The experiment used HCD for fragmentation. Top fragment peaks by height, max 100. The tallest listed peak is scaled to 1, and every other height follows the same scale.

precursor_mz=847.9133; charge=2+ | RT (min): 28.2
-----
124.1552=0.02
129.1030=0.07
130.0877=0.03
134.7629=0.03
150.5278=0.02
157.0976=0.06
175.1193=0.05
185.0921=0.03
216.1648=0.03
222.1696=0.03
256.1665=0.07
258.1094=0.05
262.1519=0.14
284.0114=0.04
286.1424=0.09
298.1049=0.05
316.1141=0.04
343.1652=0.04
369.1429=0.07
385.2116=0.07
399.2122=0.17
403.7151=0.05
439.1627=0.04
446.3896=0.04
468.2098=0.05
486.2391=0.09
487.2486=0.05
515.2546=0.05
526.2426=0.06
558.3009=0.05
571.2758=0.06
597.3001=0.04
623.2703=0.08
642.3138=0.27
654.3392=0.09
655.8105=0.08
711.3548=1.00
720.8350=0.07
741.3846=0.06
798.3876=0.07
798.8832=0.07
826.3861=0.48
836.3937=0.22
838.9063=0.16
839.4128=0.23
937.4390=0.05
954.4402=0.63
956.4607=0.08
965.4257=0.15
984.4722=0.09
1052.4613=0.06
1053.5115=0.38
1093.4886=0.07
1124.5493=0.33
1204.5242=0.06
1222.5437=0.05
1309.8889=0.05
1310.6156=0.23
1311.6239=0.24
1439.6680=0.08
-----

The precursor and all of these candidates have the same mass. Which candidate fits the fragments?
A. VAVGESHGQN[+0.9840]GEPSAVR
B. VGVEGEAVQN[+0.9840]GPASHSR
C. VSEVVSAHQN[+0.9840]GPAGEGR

B, i.e. VGVEGEAVQN[+0.9840]GPASHSR. b and y ions matched to peaks: 2 for A, 21 for B and 2 for C.

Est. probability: 0.99
Peak identities:
m/z 129.10: a2
m/z 157.10: b2
m/z 175.12: y1
m/z 256.17: b3
m/z 258.11: int. GEA
m/z 262.15: y2
m/z 286.14: int. GVE
m/z 298.10: int. EGE-18
m/z 316.11: int. EGE
m/z 343.17: int. VQN[+0.9840]
m/z 385.21: b4
m/z 399.21: y3
m/z 486.24: y4
m/z 571.28: b6
m/z 642.31: b7
m/z 654.34: y6
m/z 655.81: y13^2
m/z 711.35: y7
m/z 741.38: b8
m/z 798.39: y16^2
m/z 798.88: y16^2 isotope
m/z 826.39: y8
m/z 838.91: prec-18^2
m/z 839.41: prec-17^2
m/z 954.44: y9
m/z 984.47: b10
m/z 1053.51: y10
m/z 1124.55: y11
m/z 1310.62: y13
m/z 1311.62: y13 isotope
m/z 1439.67: y14